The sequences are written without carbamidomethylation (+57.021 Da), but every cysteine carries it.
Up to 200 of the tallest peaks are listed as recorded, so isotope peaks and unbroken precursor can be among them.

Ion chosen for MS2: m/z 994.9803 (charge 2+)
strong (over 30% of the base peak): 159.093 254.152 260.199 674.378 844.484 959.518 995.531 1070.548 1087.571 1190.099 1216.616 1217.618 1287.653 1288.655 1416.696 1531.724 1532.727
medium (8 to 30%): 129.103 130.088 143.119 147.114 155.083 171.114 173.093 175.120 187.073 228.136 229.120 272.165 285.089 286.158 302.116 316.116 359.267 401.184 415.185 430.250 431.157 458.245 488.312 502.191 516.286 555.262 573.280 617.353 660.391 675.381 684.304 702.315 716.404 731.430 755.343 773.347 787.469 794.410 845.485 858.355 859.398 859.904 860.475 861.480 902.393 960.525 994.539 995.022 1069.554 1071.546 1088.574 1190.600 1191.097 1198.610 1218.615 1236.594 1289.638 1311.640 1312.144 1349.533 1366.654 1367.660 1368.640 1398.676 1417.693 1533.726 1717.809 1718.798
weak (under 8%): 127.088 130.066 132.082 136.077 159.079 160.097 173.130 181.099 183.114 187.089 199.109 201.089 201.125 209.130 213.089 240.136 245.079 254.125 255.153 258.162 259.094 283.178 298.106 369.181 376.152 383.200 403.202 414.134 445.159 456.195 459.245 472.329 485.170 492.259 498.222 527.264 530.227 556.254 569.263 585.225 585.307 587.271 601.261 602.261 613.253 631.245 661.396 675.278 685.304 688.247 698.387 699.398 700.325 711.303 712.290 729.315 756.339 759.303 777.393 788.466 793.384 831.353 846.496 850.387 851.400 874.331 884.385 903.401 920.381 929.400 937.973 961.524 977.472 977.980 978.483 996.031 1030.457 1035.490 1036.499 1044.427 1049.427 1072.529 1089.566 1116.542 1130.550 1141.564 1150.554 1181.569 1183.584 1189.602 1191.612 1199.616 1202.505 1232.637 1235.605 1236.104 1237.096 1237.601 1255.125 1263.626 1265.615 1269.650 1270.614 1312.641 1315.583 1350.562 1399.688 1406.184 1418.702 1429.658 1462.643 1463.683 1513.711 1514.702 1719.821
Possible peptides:
1) ATVWDEAEQDGIGEEVLK	0.99
PTMs: none | Chemical formula: C86H133N21O33 | Error: +4.3 ppm | Explained intensity: 67% | Protein: 26S proteasome regulatory subunit 6A (PSMC3, P17980) | Position in protein: 18-35 | Taxon: Homo sapiens | Residues whose order the peaks leave open: A1-T2
Fragment matches: y1-H2O 129.103; y1-NH3 130.088; int. GI-CO 143.119; y1 147.114; b2-H2O 155.083; int. GE-CO 159.079; imm(W) 159.093; imm(W) iso1 160.097; int. GI 171.114; b2 173.093; int. TV-CO 173.130; int. TV-H2O 183.114; int. GE 187.073; int. EA 201.089; int. TV 201.125; int. GIG 228.136; int. EV 229.120; int. DE 245.079; b3-H2O 254.152; b3-H2O iso1 255.153; int. VW-CO 258.162; int. EE 259.094; y2 260.199; b3 272.165; int. VW 286.158; int. DEA-H2O 298.106; int. WD 302.116; int. DEA 316.116; y3 359.267; int. VWD 401.184; int. GEEV 415.185; a4 430.250; int. WDE 431.157; int. DEAE 445.159; b4 458.245; b4 iso1 459.245; y4 488.312; int. VWDE 530.227; b5-H2O 555.262; y5 617.353; y6 674.378; y6 iso1 675.381; b6-H2O 684.304; b6-H2O iso1 685.304; b6 702.315; b7-H2O 755.343; b7-H2O iso1 756.339; b7 773.347; y7 787.469; y7 iso1 788.466; y8 844.484; y8 iso1 845.485; y8 iso2 846.496; y15²⁺ 859.398; y15²⁺ iso1 859.904; b8-H2O 884.385; b8 902.393; b8 iso1 903.401; y9 959.518; y9 iso1 960.525; y9 iso2 961.524; b9 1030.457; y10-H2O 1069.554; y10-NH3 1070.548; y10-NH3 iso1 1071.546; y10 1087.571; y10 iso1 1088.574; y11-H2O 1198.610; y11-H2O iso1 1199.616; b11 1202.505; y11 1216.616; y11 iso1 1217.618; y11 iso2 1218.615; y12-H2O 1269.650; y12 1287.653; y12 iso1 1288.655; b12 1315.583; y13-H2O 1398.676; y13-H2O iso1 1399.688; y13 1416.696; y13 iso1 1417.693; y13 iso2 1418.702; y14-H2O 1513.711; y14-H2O iso1 1514.702; y14 1531.724; y14 iso1 1532.727; y14 iso2 1533.726; y15 1717.809; y15 iso1 1718.798

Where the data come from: The biological source of the sample is Homo sapiens. Note that fragmentation was by HCD.